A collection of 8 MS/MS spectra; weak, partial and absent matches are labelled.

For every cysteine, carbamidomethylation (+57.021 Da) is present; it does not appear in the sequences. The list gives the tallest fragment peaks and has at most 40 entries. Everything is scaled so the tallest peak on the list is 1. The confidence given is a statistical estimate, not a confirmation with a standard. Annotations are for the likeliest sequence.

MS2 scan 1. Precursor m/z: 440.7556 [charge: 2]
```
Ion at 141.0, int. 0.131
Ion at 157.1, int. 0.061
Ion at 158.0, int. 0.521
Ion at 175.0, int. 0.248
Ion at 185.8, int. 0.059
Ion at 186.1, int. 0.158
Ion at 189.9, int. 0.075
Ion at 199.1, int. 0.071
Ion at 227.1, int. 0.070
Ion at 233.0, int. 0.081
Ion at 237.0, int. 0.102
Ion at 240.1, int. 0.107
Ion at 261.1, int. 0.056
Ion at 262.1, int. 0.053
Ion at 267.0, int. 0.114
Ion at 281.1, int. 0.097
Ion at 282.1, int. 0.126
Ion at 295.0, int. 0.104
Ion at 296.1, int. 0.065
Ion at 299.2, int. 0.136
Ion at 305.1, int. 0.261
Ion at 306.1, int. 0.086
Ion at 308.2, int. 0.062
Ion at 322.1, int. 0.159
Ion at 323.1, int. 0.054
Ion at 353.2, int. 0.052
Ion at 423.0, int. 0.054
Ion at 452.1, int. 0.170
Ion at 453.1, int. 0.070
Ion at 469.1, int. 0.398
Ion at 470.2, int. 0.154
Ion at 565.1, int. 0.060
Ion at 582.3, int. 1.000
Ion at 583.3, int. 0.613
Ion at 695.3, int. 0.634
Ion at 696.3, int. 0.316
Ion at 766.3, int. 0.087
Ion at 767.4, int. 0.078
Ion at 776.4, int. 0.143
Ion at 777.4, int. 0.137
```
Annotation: y1 +R = 175.0, y2 +F = 322.1, y3 +F = 469.1, y4 +L = 582.3, y5 +I = 695.3, y6 +A = 766.3, b2 +NA = 186.1, b3 +I = 299.2, y1-H2O = 157.1, y2-NH3 = 305.1, y3-NH3 = 452.1, y4-NH3 = 565.1, b3-H2O = 281.1, b3-NH3 = 282.1, a2 = 158.0, y3-NH3 13C = 453.1, y3 13C = 470.2, y5 13C = 696.3
Candidates, best first:
#1 NAILFFR (confident)
Protein match: Glycosyl transferase, group 1 (Tery_2168, Q113C3)
Stretches of unproven order: none

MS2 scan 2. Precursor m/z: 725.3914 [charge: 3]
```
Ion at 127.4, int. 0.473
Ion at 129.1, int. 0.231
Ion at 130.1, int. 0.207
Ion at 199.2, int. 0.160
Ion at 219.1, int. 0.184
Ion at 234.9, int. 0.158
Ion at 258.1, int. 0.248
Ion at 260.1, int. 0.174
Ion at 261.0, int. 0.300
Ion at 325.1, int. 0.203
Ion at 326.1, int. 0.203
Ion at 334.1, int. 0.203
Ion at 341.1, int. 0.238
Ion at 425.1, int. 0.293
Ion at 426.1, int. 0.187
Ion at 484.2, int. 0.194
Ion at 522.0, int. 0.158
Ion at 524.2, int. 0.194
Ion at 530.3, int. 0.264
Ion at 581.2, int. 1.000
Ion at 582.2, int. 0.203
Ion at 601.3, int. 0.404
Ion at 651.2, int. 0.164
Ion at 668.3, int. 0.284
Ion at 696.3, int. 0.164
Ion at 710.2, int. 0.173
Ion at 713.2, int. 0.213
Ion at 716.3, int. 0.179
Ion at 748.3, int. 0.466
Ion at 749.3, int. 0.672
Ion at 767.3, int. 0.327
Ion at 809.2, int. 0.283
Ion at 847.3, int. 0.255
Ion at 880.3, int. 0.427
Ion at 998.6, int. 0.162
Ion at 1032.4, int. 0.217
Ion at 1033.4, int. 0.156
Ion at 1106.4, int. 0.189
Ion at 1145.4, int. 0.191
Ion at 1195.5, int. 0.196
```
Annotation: y4 = 484.2, y5 +P = 581.2, y6 +D = 696.3, y7 +L = 809.2, y8 +A = 880.3, b6 = 668.3, b7 +V = 767.3, y1-H2O = 129.1, b3-H2O = 325.1, b6-NH3 = 651.2, b7-H2O = 749.3, y11 or b11 = 1195.5, y5 13C = 582.2
Candidates, best first:
#1 QTIPDIVVITDVALDPYSSK (fairly confident)
Protein match: Delta-aminolevulinic acid dehydratase (Tery_4608, Q10VZ2)
Stretches of unproven order: Q1-I6, V8-V12, Y17-K20

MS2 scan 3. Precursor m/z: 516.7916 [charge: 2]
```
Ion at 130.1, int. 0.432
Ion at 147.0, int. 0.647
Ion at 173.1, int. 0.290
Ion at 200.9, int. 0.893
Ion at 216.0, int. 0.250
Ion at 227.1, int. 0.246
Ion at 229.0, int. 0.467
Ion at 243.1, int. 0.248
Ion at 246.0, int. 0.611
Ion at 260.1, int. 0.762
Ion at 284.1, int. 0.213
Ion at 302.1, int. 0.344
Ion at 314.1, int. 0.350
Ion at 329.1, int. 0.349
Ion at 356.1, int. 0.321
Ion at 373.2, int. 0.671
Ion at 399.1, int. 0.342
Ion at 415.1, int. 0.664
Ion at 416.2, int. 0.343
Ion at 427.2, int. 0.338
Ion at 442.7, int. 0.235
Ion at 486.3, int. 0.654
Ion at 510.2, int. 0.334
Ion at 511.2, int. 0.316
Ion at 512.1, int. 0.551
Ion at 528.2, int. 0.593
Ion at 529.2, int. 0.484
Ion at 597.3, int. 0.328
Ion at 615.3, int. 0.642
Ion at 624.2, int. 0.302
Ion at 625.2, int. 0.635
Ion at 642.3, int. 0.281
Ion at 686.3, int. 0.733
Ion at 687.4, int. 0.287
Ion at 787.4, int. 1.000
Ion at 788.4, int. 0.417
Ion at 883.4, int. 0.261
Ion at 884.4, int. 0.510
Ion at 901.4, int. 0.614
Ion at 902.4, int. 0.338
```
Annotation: y1 +K = 147.0, y2 +I = 260.1, y3 +L = 373.2, y4 +L = 486.3, y5 +E = 615.3, y6 +A = 686.3, y7 +T = 787.4, y8 +N = 901.4, b2 +MN = 246.0, y2-NH3 = 243.1, y8-H2O = 883.4, b6-H2O = 642.3, y8-H2O^2+ or y8-NH3^2+ = 442.7, y6 13C = 687.4, y7 13C = 788.4, y8 13C = 902.4
Candidates, best first:
#1 MNTAELLIK (confident)
Protein match: Acetolactate synthase, large subunit (Tery_1928, Q113Z1)
Stretches of unproven order: none

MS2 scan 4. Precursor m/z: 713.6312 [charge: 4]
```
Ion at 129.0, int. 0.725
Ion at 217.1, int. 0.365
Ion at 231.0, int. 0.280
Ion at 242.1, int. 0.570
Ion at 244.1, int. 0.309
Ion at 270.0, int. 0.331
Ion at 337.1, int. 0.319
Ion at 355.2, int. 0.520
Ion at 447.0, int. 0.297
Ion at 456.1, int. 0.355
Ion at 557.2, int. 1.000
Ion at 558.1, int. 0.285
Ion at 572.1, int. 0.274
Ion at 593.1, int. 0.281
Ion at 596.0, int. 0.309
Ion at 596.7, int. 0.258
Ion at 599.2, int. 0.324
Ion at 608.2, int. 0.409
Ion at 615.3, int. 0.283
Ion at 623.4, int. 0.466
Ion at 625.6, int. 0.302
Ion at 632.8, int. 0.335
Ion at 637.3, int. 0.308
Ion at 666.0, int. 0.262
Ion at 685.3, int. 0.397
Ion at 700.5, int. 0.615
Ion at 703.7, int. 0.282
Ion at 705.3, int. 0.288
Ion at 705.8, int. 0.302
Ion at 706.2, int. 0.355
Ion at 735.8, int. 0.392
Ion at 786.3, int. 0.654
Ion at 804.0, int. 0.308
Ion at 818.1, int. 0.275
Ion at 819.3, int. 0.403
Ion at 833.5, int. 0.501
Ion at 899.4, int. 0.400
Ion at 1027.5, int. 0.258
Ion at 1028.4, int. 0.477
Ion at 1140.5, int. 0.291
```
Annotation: y2 +PK = 244.1, y4^2+ +ES = 231.0, y5 +P = 557.2, y6 +K = 685.3, y7 +T = 786.3, y8 +I = 899.4, y9 +E = 1028.4, y11^2+ +NS = 615.3, y13^2+ +LQ = 735.8, b2 +LK = 242.1, b3 +L = 355.2, y1-H2O = 129.0, b3-H2O = 337.1, y5 13C = 558.1
Candidates, best first:
#1 LKLPEEDKNSQVLQNSEITKPESPK (confident)
Protein match: Chaperone protein DnaK (dnaK, Q114R4)
Stretches of unproven order: L1-K2, P4-V12, L13-Q14, N15-S16, E22-S23, P24-K25

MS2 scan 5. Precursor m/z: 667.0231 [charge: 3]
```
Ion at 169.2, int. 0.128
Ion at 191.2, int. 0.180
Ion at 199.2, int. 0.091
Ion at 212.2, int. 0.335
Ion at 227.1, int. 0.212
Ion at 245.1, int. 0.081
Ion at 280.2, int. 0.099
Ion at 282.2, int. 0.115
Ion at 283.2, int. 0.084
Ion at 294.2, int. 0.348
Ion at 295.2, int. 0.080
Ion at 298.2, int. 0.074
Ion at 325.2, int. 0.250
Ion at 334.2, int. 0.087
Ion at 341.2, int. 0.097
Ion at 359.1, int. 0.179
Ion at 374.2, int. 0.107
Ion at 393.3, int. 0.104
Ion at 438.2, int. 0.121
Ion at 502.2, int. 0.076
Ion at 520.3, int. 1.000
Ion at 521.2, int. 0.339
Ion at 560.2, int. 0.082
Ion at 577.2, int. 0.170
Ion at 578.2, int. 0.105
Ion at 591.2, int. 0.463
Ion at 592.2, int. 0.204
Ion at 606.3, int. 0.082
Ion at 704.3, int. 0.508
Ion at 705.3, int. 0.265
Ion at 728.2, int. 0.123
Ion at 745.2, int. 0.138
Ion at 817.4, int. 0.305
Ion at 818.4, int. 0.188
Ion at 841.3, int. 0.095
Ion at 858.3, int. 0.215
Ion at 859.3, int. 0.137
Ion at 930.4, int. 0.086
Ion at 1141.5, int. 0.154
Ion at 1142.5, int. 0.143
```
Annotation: y2 +FK = 294.2, y3^2+ +E = 212.2, y4 +P = 520.3, y5 +A = 591.2, y6 +L = 704.3, y7 +L = 817.4, y8 +L = 930.4, y10 +PN = 1141.5, b3 +AFD = 334.2, b5 +EN = 577.2, b7 +PA = 745.2, b8 +L = 858.3, y4-H2O = 502.2, b5-NH3 = 560.2, b7-NH3 = 728.2, b8-NH3 = 841.3, y4 13C = 521.2, y5 13C = 592.2, y6 13C = 705.3, y7 13C = 818.4, b8 13C = 859.3
Candidates, best first:
#1 AFDENPALPNLLLAPEFK (confident)
Protein match: 6-phosphogluconate dehydrogenase, decarboxylating (Tery_1834, Q114I4)
Stretches of unproven order: A1-D3, E4-N5, P6-A7, P9-N10, F17-K18

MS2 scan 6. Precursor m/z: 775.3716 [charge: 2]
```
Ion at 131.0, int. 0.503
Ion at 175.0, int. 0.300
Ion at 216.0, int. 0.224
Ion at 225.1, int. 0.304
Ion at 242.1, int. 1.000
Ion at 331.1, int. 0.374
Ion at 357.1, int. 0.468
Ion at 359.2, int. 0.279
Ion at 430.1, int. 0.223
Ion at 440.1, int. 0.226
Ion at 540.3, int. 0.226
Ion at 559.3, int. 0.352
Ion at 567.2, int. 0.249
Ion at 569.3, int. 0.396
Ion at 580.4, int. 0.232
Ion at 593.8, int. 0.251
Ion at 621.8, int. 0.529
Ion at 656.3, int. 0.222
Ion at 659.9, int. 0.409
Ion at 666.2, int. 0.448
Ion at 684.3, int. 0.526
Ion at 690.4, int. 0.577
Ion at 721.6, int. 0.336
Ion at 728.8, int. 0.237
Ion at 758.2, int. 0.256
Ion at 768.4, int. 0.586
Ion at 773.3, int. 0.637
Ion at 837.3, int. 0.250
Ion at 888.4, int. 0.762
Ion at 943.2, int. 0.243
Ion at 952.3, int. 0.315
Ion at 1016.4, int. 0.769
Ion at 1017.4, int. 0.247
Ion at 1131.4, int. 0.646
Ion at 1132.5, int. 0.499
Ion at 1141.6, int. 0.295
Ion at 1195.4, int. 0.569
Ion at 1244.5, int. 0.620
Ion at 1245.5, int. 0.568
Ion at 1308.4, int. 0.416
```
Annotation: y1 +R = 175.0, y3 +LA = 359.2, y5 +AE = 559.3, y6 +M = 690.4, y7 +M[Oxidation] = 837.3, y8 +D = 952.3, y10 +DQ = 1195.4, y11 +I = 1308.4, b2 +LQ = 242.1, b2-NH3 = 225.1, b5-H2O = 580.4
Candidates, best first:
#1 LQIDQDM[Oxidation]MAELAR (fairly confident)
#2 LQIDQDMM[Oxidation]AELAR (doubtful)
Positional isomers that this scan does not fully resolve.
Protein match: Signal recognition particle protein (ffh, Q111T7)
Stretches of unproven order: L1-Q2, D4-Q5, A9-E10, L11-A12

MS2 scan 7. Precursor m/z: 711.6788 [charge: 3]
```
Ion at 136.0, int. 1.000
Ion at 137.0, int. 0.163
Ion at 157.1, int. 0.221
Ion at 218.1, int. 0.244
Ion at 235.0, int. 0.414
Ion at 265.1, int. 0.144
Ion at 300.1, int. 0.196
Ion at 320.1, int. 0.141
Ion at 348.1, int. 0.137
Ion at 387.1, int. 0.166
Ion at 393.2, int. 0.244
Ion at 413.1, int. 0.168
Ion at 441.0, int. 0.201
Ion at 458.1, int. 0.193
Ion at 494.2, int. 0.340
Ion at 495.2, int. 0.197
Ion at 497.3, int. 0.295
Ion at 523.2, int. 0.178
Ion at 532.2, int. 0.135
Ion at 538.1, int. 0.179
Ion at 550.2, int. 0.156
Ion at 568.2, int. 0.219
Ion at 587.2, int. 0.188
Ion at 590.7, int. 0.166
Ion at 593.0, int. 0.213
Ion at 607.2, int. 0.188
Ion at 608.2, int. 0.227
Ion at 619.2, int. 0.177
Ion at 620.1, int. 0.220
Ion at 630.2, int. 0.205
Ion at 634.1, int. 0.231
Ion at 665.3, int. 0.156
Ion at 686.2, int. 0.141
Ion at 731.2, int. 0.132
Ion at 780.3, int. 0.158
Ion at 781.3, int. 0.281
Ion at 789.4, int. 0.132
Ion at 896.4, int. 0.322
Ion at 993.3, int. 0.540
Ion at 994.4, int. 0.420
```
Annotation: y2 +AK = 218.1, y4 +FE = 494.2, y5 +I = 607.2, y7 +SS = 781.3, y8 +D = 896.4, y9 +P = 993.3, y9^2+ = 497.3, b6 = 731.2, b10^2+ = 619.2, a2 = 235.0, imm. Y = 136.0, y9 13C = 994.4
Candidates, best first:
#1 YVFTYGVFYPDSSIFEAK (fairly confident)
Protein match: N-acyl-D-glucosamine 2-epimerase (Tery_5018, Q10UZ4)
Stretches of unproven order: Y1-G6, V7-Y9, F15-E16, A17-K18

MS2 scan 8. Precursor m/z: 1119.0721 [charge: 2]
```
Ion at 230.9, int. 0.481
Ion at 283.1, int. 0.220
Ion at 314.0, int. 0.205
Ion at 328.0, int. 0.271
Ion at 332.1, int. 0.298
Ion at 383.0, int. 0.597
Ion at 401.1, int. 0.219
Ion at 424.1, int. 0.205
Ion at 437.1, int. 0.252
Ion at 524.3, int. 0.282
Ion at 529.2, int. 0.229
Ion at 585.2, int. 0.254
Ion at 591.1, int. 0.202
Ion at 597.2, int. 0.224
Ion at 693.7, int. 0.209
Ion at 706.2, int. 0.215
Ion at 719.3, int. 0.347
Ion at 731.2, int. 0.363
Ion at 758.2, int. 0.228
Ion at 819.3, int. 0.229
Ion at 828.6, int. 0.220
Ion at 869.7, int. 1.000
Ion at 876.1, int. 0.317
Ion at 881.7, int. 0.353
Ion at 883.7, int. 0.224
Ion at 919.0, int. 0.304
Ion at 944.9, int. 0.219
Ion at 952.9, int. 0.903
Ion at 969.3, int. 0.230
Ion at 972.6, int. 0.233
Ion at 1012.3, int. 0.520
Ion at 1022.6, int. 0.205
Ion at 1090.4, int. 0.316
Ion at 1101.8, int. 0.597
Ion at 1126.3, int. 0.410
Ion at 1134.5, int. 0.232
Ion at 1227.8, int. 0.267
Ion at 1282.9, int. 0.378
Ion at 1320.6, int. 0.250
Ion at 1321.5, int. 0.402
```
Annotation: y6 = 719.3, y11 = 1134.5, y13 +SV = 1320.6, b2 +TE = 230.9, b3 +T = 332.1, b3-H2O = 314.0, b4-H2O = 401.1
Candidates, best first:
#1 TETSIGTGAVSVSSAAVELAQMK (tentative)

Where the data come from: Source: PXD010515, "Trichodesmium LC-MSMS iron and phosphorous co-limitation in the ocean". Taxon: Trichodesmium erythraeum IMS101. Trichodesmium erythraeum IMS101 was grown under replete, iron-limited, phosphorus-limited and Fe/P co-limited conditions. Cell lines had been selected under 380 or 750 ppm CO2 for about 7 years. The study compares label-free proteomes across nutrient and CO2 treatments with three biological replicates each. Experimental condition: strain: IMS101. Enzyme: trypsin. Mass spectrometer: Orbitrap Fusion. Fragment tolerance: 0.5 m/z.